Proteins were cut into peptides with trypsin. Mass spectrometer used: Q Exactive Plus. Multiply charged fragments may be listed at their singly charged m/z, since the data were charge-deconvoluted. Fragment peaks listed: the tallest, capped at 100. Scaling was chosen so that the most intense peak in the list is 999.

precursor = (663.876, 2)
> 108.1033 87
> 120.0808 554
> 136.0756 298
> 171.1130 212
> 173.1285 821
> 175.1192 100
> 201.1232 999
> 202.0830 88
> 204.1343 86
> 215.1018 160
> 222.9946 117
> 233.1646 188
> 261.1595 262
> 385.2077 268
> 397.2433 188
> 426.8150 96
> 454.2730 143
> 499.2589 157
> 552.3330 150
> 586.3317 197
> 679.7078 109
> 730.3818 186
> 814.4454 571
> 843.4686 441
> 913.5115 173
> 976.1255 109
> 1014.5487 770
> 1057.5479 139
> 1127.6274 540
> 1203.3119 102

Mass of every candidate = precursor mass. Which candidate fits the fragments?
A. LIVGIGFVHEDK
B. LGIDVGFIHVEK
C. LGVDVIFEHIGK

(C)
b and y ion matches: 0 for A, 1 for B and 7 for C.

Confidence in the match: 99%
What each peak is: y2 = 204.13, y4 = 454.27, y6 = 730.38, y7 = 843.47, y9 = 1057.55, b2 = 171.11, b4 = 385.21, imm(F) = 120.08